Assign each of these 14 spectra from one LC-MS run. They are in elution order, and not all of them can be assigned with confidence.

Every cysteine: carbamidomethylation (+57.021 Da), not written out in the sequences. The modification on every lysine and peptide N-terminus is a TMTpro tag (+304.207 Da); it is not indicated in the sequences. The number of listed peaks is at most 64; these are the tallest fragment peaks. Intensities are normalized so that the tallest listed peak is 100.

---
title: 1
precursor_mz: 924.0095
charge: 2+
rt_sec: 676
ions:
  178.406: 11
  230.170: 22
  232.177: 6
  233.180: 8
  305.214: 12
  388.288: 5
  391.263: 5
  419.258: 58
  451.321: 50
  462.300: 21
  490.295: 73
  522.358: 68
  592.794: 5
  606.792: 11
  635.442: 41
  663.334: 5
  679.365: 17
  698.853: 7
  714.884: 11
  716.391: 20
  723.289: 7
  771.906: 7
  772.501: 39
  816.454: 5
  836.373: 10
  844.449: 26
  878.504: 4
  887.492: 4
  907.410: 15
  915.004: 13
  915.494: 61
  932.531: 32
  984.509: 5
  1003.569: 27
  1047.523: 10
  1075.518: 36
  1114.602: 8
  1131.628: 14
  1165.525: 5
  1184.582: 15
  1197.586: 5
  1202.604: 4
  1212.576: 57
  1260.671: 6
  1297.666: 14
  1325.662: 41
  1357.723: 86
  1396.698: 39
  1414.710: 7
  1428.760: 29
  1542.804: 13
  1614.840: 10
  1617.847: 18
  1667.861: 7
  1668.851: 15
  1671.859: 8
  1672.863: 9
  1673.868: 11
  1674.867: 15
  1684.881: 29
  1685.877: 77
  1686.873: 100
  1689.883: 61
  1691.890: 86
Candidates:
* NAPEQACHLAK (0.99)
Calculated mass: 1846.0016 Da; Backbone bonds with an ion: 10 of 10; Measured neutral mass: 1846.004 Da; Specificity: one end was not made by the enzyme; Stretches of unproven order: none
Fragment ions: 305.214 intact tag, 391.263 a_1, 419.258 b_1, 451.321 y_1, 462.300 a_2, 490.295 b_2, 522.358 y_2, 606.792 b_8++, 635.442 y_3, 663.334 b_9++, 679.365 y_9++, 698.853 b_10++, 714.884 y_10++, 716.391 b_4, 723.289 int PEQACH, 772.501 y_4, 816.454 a_5, 844.449 b_5, 887.492 a_6, 915.004 prec-H2O++, 915.494 b_6, 932.531 y_5, 1003.569 y_6, 1047.523 a_7, 1075.518 b_7, 1114.602 y_7-NH3, 1131.628 y_7, 1184.582 a_8, 1212.576 b_8, 1260.671 y_8, 1297.666 a_9, 1325.662 b_9, 1357.723 y_9, 1396.698 b_10, 1428.760 y_10

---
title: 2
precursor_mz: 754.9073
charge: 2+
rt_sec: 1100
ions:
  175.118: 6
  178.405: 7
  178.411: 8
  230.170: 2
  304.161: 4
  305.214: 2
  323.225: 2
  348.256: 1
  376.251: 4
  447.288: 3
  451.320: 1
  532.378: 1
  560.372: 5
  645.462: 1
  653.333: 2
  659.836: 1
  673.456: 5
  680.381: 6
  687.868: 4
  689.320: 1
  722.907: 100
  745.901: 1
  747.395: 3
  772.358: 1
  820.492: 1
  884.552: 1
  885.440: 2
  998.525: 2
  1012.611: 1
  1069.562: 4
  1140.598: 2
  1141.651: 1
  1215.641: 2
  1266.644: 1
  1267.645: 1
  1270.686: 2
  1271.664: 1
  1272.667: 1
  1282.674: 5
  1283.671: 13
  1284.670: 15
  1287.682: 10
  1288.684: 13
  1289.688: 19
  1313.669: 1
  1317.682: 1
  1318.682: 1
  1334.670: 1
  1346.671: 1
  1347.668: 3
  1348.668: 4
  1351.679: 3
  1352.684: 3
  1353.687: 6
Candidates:
* AALLM[+15.9949]QQEER (0.90)
Calculated mass: 1507.7989 Da; Backbone bonds with an ion: 7 of 9; Measured neutral mass: 1507.800 Da; Specificity: one end was not made by the enzyme; Stretches of unproven order: Q6-E8
Fragment ions: 175.118 y_1, 304.161 y_2, 305.214 intact tag, 348.256 a_1, 376.251 b_1, 447.288 b_2, 532.378 a_3, 560.372 b_3, 645.462 a_4, 673.456 b_4, 689.320 y_5, 722.907 prec-CH4SO++, 745.901 prec-H2O++, 772.358 y_6-CH4SO, 820.492 b_5, 884.552 b_6-CH4SO, 885.440 y_7-CH4SO, 998.525 y_8-CH4SO, 1012.611 b_7-CH4SO, 1069.562 y_9-CH4SO, 1141.651 b_8-CH4SO, 1270.686 b_9-CH4SO

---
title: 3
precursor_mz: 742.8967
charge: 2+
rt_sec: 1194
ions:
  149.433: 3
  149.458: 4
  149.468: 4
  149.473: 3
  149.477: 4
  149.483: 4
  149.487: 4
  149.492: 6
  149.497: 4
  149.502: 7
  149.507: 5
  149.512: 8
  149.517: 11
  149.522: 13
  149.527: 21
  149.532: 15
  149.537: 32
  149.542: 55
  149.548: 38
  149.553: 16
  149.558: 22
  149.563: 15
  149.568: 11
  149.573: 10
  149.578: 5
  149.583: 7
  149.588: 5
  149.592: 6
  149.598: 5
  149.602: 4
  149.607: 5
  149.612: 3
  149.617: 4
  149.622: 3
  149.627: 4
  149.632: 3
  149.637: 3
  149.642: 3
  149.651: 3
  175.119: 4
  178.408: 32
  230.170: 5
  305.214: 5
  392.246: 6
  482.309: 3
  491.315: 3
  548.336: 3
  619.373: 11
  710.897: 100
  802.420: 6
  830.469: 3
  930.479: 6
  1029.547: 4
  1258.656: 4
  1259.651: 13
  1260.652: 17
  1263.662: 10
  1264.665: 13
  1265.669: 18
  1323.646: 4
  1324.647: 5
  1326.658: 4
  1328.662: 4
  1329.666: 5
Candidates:
* SVGAPGGVSM[+15.9949]FR (0.65)
Measured neutral mass: 1483.779 Da
Fragment ions: 175.119 y_1, 305.214 intact tag, 392.246 b_1, 491.315 b_2, 548.336 b_3, 619.373 b_4, 710.897 prec-CH4SO++, 802.420 y_8-CH4SO, 830.469 b_7, 930.479 y_10-CH4SO, 1029.547 y_11-CH4SO

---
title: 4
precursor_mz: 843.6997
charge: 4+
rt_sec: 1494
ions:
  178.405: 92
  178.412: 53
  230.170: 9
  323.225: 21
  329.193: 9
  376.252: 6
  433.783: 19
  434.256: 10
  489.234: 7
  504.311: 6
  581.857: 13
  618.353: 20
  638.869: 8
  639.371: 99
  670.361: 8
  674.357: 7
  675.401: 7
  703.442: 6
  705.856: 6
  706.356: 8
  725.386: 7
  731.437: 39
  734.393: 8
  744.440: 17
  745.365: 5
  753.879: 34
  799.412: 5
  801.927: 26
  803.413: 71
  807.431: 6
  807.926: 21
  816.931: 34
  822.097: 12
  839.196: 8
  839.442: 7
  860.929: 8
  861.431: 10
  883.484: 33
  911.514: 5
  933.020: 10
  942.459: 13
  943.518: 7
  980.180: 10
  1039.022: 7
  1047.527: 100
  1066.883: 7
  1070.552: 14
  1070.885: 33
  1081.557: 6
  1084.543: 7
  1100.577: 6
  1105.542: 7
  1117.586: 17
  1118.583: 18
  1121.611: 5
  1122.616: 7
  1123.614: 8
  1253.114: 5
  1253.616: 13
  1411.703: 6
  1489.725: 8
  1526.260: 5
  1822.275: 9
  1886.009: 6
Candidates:
* EKPAQDPLYDVPNASGGQAGGPQRPGR selected as M+1 (0.90)
Calculated mass: 3369.7675 Da; Backbone bonds with an ion: 9 of 26; Measured neutral mass: 3370.770 Da (M+1 peak); Stretches of unproven order: P3-Q5, P7-L8, P12-R24, P25-R27
Fragment ions: 329.193 y_3, 433.783 b_2++, 434.256 b_1, 489.234 int DPLY, 581.857 b_5++, 639.371 b_6++, 744.440 b_8++, 745.365 y_16-NH3++, 753.879 y_16++, 803.413 y_17++, 839.196 prec-NH3++++, 839.442 prec-NH3++++ isotope, 860.929 y_18++, 861.431 y_18++ isotope, 883.484 b_10++, 933.020 b_11++, 942.459 y_19++, 1039.022 y_21-NH3++, 1047.527 y_21++, 1253.114 y_25++, 1253.616 y_25++ isotope, 1489.725 y_16-NH3

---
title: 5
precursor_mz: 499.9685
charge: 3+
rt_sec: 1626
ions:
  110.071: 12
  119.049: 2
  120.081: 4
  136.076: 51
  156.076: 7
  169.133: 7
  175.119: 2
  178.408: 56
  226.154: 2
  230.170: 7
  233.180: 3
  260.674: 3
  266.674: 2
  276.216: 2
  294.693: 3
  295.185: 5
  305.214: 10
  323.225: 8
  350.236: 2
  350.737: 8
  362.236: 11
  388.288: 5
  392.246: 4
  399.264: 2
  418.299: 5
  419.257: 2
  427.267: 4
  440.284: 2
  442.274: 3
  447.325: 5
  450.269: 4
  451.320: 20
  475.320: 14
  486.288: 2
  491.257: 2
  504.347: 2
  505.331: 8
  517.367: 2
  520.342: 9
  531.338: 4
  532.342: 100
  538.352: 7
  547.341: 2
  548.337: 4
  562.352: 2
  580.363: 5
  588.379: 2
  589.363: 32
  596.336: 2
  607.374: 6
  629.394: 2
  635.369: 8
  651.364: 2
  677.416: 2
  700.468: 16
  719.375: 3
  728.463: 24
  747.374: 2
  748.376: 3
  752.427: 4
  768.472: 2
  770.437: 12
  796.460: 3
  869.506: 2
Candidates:
* GIGPVYS[-18.0106]SK (0.60)
* GIGPVYSS[-18.0106]K (0.30)
Measured neutral mass: 1496.884 Da
Fragment ions (top candidate): 136.076 immonium Y, 260.674 y_2-H2O++, 295.185 y_3-H2O++, 305.214 intact tag, 362.236 b_1, 447.325 a_2, 451.320 y_1, 475.320 b_2, 504.347 a_3, 520.342 y_2-H2O, 532.342 b_3, 538.352 y_2, 589.363 y_3-H2O, 607.374 y_3, 629.394 b_4, 700.468 a_5, 728.463 b_5, 752.427 y_4-H2O, 770.437 y_4, 869.506 y_5

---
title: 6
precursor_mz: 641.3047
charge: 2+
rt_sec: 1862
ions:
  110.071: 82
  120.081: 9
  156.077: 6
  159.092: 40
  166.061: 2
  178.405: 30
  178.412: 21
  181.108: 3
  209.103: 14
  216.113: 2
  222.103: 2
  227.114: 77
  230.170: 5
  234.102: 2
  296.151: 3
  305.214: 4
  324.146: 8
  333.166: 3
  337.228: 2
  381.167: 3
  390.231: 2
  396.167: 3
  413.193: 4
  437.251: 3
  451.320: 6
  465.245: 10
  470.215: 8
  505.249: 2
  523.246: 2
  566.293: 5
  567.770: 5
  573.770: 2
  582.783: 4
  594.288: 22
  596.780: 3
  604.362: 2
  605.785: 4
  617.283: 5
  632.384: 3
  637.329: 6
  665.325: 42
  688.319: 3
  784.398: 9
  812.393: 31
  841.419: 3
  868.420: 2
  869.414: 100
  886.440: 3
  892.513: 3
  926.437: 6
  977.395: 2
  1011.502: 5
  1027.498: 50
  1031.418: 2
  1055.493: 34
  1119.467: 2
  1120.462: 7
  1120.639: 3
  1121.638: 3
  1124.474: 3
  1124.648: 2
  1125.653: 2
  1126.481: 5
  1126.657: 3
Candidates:
* CEAFGWHA (0.99)
Calculated mass: 1280.5933 Da; Backbone bonds with an ion: 7 of 7; Measured neutral mass: 1280.595 Da; Specificity: one end was not made by the enzyme; Stretches of unproven order: none
Fragment ions: 110.071 immonium H, 120.081 immonium F, 159.092 immonium W, 209.103 y_2-H2O, 227.114 y_2, 296.151 int WH-CO, 305.214 intact tag, 324.146 int WH, 381.167 int GWH, 413.193 y_3, 437.251 a_1, 465.245 b_1, 470.215 y_4, 566.293 a_2, 594.288 b_2, 596.780 b_7++, 617.283 y_5, 637.329 a_3, 665.325 b_3, 688.319 y_6, 784.398 a_4, 812.393 b_4, 841.419 a_5, 869.414 b_5, 1027.498 a_6, 1055.493 b_6

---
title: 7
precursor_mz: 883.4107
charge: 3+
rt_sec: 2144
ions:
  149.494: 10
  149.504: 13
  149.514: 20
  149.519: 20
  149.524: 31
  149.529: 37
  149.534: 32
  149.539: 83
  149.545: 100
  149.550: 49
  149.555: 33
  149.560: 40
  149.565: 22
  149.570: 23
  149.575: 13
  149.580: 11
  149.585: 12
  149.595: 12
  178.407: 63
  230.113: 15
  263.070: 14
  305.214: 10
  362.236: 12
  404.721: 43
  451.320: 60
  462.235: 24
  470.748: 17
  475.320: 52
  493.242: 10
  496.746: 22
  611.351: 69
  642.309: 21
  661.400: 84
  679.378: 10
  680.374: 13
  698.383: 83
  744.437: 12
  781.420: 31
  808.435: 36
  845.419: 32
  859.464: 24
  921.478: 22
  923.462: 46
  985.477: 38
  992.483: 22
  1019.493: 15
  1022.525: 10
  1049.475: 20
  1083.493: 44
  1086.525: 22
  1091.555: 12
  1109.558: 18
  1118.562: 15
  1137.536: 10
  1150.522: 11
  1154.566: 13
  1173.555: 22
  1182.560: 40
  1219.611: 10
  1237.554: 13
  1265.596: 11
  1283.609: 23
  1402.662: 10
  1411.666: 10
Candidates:
* GLWM[+15.9949]DCVTQSTGMM[+31.9898]SCK (0.50)
* GLWM[+15.9949]DCVTQSTGM[+31.9898]MSCK (0.40)
Measured neutral mass: 2647.210 Da
Fragment ions (top candidate): 305.214 intact tag, 362.236 b_1, 451.320 y_1, 475.320 b_2, 611.351 y_2, 661.400 b_3, 680.374 y_3-H2O, 698.383 y_3, 744.437 b_4-CH4SO, 808.435 b_4, 859.464 b_5-CH4SO, 923.462 b_5, 1019.493 b_6-CH4SO, 1049.475 y_6, 1083.493 b_6, 1118.562 b_7-CH4SO, 1150.522 y_7, 1154.566 a_7, 1182.560 b_7, 1219.611 b_8-CH4SO, 1237.554 y_8, 1265.596 b_8-H2O, 1283.609 b_8, 1411.666 b_9

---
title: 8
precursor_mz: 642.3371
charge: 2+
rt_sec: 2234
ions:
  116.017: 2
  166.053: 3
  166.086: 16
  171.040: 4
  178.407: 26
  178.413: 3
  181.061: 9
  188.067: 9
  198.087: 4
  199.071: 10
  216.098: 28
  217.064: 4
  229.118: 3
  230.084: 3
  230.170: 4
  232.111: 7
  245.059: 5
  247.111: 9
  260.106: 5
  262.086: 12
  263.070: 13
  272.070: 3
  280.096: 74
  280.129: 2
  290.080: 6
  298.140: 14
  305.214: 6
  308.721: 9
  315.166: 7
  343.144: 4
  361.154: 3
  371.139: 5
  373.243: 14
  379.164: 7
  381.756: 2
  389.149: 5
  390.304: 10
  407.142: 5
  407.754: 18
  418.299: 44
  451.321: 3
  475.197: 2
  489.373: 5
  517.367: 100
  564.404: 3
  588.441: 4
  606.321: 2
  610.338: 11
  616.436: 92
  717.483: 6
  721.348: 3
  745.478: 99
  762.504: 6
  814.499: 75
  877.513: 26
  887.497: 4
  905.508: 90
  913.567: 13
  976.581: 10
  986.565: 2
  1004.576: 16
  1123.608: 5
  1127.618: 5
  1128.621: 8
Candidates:
* LVVECVM[+15.9949]N (0.99)
Calculated mass: 1282.6586 Da; Backbone bonds with an ion: 6 of 7; Measured neutral mass: 1282.660 Da; Specificity: one end was not made by the enzyme; Stretches of unproven order: M7-N8
Fragment ions: 216.098 y_2-CH4SO, 229.118 int VE, 232.111 int CV-CO, 247.111 int VM[+15.9949], 260.106 int CV, 262.086 y_2-H2O, 263.070 y_2-NH3, 272.070 int EC-H2O, 280.096 y_2, 290.080 int EC, 305.214 intact tag, 315.166 y_3-CH4SO, 361.154 y_3-H2O, 371.139 int VEC-H2O, 379.164 y_3, 389.149 int VEC, 390.304 a_1, 407.142 int CVM[+15.9949], 418.299 b_1, 475.197 y_4-CH4SO, 489.373 a_2, 517.367 b_2, 588.441 a_3, 610.338 prec-CH4SO++, 616.436 b_3, 717.483 a_4, 745.478 b_4, 877.513 a_5, 887.497 b_5-H2O, 905.508 b_5, 976.581 a_6, 986.565 b_6-H2O, 1004.576 b_6

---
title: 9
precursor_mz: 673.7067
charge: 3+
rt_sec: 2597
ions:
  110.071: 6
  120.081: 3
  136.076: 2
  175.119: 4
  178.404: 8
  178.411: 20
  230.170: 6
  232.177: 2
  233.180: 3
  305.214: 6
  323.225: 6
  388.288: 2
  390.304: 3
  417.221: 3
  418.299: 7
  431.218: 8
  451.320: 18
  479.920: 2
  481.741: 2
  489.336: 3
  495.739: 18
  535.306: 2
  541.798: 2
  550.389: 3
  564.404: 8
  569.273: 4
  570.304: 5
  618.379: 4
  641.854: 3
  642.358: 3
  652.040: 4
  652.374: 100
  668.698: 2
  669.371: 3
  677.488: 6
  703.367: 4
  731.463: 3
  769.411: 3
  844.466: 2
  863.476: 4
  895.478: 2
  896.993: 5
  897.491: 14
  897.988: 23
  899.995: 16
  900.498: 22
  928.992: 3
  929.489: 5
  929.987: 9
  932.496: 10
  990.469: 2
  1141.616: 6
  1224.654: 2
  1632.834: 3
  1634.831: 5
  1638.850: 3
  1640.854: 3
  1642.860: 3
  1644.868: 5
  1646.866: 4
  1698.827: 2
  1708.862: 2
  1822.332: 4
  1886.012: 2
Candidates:
* IAELM[+15.9949]PGASGAEVK with a sodium ion in place of a proton (+21.982 Da) (unlocalised) (0.40)
Measured neutral mass: 2018.098 Da
Fragment ions: 305.214 intact tag, 390.304 a_1, 418.299 b_1, 451.320 y_1, 489.336 b_2, 550.389 y_2, 618.379 b_3, 652.374 prec-CH4SO+++, 731.463 b_4, 1141.616 y_9, 1224.654 y_10-CH4SO

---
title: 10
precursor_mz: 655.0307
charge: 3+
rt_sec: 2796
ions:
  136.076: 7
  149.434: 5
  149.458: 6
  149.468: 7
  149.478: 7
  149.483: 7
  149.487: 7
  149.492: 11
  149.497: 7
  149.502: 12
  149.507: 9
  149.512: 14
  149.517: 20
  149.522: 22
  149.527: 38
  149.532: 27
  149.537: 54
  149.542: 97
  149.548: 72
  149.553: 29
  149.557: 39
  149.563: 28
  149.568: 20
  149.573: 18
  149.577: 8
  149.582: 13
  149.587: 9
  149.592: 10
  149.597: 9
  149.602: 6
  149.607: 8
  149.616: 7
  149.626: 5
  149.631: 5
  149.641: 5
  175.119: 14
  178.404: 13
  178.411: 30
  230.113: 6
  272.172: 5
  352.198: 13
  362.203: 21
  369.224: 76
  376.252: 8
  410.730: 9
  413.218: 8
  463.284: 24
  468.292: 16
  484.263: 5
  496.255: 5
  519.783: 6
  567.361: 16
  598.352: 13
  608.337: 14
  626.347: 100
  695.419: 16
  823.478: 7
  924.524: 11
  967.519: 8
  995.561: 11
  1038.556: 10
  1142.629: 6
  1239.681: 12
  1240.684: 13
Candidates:
* ASYPPFATQQVVPPR selected as M+1 (0.99)
Calculated mass: 1961.0695 Da; Backbone bonds with an ion: 14 of 14; Measured neutral mass: 1962.070 Da (M+1 peak); Stretches of unproven order: none
Fragment ions: 136.076 immonium Y, 175.119 y_1, 272.172 y_2, 352.198 y_3-NH3, 369.224 y_3, 376.252 b_1, 413.218 int PPFA, 463.284 b_2, 468.292 y_4, 567.361 y_5, 598.352 a_3, 608.337 b_3-H2O, 626.347 b_3, 695.419 y_6, 823.478 y_7, 924.524 y_8, 967.519 b_6, 995.561 y_9, 1038.556 b_7, 1142.629 y_10, 1239.681 y_11, 1240.684 y_11 isotope

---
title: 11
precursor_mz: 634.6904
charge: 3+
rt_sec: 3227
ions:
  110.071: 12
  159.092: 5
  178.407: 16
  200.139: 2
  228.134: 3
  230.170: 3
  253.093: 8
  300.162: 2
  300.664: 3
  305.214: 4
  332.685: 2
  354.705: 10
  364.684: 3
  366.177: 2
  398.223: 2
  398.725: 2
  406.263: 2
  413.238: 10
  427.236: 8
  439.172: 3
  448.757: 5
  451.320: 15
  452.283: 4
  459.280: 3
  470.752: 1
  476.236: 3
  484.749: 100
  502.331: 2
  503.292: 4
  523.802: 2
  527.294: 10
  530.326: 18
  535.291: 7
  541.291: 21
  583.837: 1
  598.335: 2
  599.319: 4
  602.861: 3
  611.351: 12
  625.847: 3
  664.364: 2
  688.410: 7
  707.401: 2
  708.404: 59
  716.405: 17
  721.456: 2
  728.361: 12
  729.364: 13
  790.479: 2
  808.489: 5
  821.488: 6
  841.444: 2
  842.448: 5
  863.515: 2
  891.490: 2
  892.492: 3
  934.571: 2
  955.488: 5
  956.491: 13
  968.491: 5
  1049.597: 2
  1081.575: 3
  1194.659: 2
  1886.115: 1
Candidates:
* PQWHDLLPCK (0.99)
Calculated mass: 1901.0479 Da; Backbone bonds with an ion: 8 of 9; Measured neutral mass: 1901.049 Da; Stretches of unproven order: P1-Q2
Fragment ions: 110.071 immonium H, 159.092 immonium W, 253.093 int HD, 305.214 intact tag, 354.705 y_3++, 366.177 int HDL, 427.236 b_4++, 439.172 int WHD, 451.320 y_1, 459.280 y_5-NH3++, 476.236 b_5-NH3++, 484.749 b_5++, 502.331 a_2, 530.326 b_2, 541.291 b_6++, 611.351 y_2, 688.410 a_3, 708.404 y_3, 716.405 b_3, 821.488 y_4, 934.571 y_5, 968.491 b_5, 1049.597 y_6, 1081.575 b_6, 1194.659 b_7

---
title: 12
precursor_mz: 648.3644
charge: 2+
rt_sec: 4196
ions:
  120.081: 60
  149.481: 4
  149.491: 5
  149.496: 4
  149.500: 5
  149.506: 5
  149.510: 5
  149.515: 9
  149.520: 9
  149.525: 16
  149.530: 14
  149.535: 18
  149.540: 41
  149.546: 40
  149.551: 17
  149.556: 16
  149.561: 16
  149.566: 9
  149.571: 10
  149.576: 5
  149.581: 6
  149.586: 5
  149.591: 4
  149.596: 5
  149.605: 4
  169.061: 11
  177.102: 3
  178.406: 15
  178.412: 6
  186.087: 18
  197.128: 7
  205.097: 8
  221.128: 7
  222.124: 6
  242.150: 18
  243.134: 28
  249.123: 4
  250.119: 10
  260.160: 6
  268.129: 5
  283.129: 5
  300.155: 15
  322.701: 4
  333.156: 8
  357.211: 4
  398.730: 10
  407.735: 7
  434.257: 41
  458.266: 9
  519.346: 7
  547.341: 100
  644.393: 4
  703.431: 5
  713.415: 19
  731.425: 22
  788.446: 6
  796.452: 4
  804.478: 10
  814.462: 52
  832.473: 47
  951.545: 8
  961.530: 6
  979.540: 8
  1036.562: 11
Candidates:
* ELPSTFGQL (0.99)
Calculated mass: 1294.7094 Da; Backbone bonds with an ion: 7 of 8; Measured neutral mass: 1294.714 Da; Specificity: one end was not made by the enzyme; Stretches of unproven order: Q8-L9
Fragment ions: 120.081 immonium F, 177.102 int FG-CO, 186.087 int GQ, 205.097 int FG, 221.128 int TF-CO, 242.150 y_2-H2O, 243.134 y_2-NH3, 249.123 int TF, 260.160 y_2, 300.155 y_3-NH3, 333.156 int FGQ, 434.257 b_1, 519.346 a_2, 547.341 b_2, 644.393 b_3, 703.431 a_4, 713.415 b_4-H2O, 731.425 b_4, 804.478 a_5, 814.462 b_5-H2O, 832.473 b_5, 951.545 a_6, 961.530 b_6-H2O, 979.540 b_6, 1036.562 b_7

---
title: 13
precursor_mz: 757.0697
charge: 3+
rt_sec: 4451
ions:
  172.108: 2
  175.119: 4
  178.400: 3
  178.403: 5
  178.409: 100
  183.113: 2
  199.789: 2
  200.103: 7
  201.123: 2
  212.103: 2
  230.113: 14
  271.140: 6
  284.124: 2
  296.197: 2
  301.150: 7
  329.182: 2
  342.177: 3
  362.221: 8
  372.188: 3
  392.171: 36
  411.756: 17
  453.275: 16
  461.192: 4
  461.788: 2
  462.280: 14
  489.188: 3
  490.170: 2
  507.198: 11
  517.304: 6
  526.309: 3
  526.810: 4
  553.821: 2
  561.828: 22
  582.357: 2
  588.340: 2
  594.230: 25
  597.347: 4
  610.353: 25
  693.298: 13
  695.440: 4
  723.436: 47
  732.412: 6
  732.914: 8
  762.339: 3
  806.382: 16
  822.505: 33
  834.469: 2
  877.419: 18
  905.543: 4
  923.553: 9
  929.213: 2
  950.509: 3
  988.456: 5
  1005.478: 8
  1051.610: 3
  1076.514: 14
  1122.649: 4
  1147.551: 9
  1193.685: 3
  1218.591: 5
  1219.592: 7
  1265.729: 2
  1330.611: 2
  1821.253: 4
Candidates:
* GTFLVTQAAAQALVSN[+0.9840]GCR (0.99)
Calculated mass: 2268.1857 Da; Backbone bonds with an ion: 15 of 18; Measured neutral mass: 2268.187 Da; Stretches of unproven order: G1-F3, G17-C18
Fragment ions: 172.108 int QA-CO, 175.119 y_1, 183.113 int VT-H2O, 200.103 int QA, 201.123 int VT, 212.103 int TQ-H2O, 230.113 int TQ, 271.140 int QAA, 301.150 int TQA, 329.182 int VTQ, 342.177 int QAAA, 372.188 int TQAA, 392.171 y_3, 489.188 y_4-H2O, 490.170 y_4-NH3, 507.198 y_4, 582.357 a_3, 594.230 y_5, 610.353 b_3, 693.298 y_6, 695.440 a_4, 723.436 b_4, 806.382 y_7, 822.505 b_5, 877.419 y_8, 905.543 b_6-H2O, 923.553 b_6, 988.456 y_9-NH3, 1005.478 y_9, 1051.610 b_7, 1076.514 y_10, 1122.649 b_8, 1147.551 y_11, 1193.685 b_9, 1218.591 y_12, 1219.592 y_12 isotope

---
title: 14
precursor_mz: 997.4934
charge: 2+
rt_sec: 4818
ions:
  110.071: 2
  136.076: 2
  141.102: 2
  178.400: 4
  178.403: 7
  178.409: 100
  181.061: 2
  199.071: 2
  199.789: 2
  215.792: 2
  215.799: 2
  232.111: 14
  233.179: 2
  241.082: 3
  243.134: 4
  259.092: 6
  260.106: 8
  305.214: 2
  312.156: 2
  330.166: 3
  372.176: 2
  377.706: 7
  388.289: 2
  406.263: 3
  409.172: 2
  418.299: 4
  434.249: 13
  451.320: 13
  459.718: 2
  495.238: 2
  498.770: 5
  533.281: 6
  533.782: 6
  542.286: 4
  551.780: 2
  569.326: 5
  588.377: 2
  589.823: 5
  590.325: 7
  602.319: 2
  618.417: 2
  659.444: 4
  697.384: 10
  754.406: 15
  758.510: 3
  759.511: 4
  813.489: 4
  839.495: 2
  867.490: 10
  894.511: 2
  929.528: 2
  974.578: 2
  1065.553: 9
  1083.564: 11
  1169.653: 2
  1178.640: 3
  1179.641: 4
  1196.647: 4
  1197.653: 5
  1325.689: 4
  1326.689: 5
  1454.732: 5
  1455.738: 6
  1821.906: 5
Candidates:
* TYQGLESLEEVCVY (0.99)
Calculated mass: 1992.9675 Da; Backbone bonds with an ion: 9 of 13; Measured neutral mass: 1992.972 Da; Specificity: one end was not made by the enzyme; Stretches of unproven order: E6-S7, V11-Y14
Fragment ions: 136.076 immonium Y, 305.214 intact tag, 312.156 int LES-H2O, 330.166 int LES, 372.176 int LEE, 406.263 b_1, 569.326 b_2, 697.384 b_3, 754.406 b_4, 839.495 a_5, 867.490 b_5, 1065.553 b_7-H2O, 1083.564 b_7, 1178.640 b_8-H2O, 1179.641 b_8-H2O isotope, 1196.647 b_8, 1197.653 b_8 isotope, 1325.689 b_9, 1326.689 b_9 isotope, 1454.732 b_10, 1455.738 b_10 isotope

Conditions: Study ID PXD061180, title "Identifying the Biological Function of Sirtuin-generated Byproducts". Taxon: Homo sapiens. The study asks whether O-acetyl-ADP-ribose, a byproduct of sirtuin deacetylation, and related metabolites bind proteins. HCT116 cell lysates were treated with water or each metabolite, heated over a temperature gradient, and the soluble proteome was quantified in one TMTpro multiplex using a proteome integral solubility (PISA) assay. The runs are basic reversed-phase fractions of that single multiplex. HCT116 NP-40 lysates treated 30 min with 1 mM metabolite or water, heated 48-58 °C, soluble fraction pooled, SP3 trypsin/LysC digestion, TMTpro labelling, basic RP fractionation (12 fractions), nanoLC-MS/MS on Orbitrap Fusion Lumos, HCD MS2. Digestion protease: trypsin. Which instrument and fragmentation? Orbitrap Fusion Lumos and HCD.